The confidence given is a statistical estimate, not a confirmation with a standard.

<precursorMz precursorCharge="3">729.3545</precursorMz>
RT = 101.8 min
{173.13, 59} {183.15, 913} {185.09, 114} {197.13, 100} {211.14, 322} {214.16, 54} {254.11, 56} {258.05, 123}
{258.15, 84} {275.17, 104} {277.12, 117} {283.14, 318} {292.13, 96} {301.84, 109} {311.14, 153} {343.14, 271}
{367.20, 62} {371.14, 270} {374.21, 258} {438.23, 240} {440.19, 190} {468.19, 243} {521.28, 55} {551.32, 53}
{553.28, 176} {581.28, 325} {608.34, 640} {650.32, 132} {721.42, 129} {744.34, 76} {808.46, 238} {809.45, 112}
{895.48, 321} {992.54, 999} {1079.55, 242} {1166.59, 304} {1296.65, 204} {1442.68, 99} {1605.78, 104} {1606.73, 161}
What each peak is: {"275.17": "y2 +QK", "438.23": "y3 +Y", "551.32": "y4 +L", "608.34": "y5 +G", "721.42": "y6 +I", "808.46": "y7 +S", "895.48": "y8 +S", "992.54": "y9 +P", "1079.55": "y10 +S", "1166.59": "y11 +S", "1605.78": "y14 +YFE", "258.05": "b2 +C(cam)N(-nh3)", "371.14": "b3 +L", "468.19": "b4 +P", "581.28": "b5 +I", "744.34": "b6 +Y", "258.15": "y2-NH3", "343.14": "a3", "553.28": "a5", "183.15": "internal LP-CO", "185.09": "internal SP", "211.14": "internal LP", "277.12": "internal FE", "283.14": "internal YF-CO", "292.13": "internal YQ", "311.14": "internal YF", "374.21": "internal PIY", "521.28": "internal PIYF", "650.32": "internal PIYFE"}
Proposed peptides:
1. C(cam)N(-nh3)LPIYFESSPSSIGLYQK	more likely than not, 75%
Measured neutral mass: 2185.042 Da

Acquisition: The material is from Sordaria macrospora. Conditions of this sample: strain: R19027 (wild type); genotype: wild type; genome: PRJNA391581; material: mycelium; time: 7 days; medium: BMM liquid medium; method: trypsin digestion, pH 8. Proteins were digested with trypsin.